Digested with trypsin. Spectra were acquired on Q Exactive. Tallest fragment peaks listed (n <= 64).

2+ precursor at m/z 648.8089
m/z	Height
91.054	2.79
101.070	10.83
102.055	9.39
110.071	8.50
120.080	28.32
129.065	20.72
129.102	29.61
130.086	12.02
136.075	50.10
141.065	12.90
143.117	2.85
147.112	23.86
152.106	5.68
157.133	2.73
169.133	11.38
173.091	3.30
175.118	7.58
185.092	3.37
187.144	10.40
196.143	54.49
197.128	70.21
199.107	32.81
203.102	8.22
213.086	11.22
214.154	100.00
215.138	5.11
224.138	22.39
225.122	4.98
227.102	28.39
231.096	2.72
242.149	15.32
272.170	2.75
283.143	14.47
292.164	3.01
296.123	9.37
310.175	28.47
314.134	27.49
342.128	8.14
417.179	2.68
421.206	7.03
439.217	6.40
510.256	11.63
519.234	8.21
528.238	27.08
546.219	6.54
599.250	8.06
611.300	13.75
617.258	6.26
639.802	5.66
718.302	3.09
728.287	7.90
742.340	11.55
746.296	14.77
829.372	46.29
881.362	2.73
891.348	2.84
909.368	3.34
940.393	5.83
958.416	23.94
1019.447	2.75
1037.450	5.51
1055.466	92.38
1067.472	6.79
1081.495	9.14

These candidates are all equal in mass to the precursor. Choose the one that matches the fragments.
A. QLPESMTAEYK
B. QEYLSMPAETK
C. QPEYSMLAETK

It is A, QLPESMTAEYK. Ion types: b and y; matched: 11 for A, 1 for B and 1 for C.

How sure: firm
Annotation:
  101.070 a1+
  102.055 imm E
  129.102 y1-H2O+
  130.086 y1-NH3+
  136.075 imm Y
  147.112 y1+
  173.091 internal TA
  199.107 internal PE-CO
  214.154 a2+
  224.138 b2-H2O+
  225.122 b2-NH3+
  227.102 internal PE
  242.149 b2+
  292.164 y2-H2O+
  296.123 internal PES-H2O
  310.175 y2+
  314.134 internal PES
  421.206 y3-H2O+
  439.217 y3+
  510.256 y4+
  519.234 y9-H2O++
  528.238 y9++
  546.219 internal PESMT
  611.300 y5+
  617.258 internal PESMTA
  639.802 p-H2O++
  742.340 y6+
  829.372 y7+
  958.416 y8+
  1037.450 y9-H2O+
  1055.466 y9+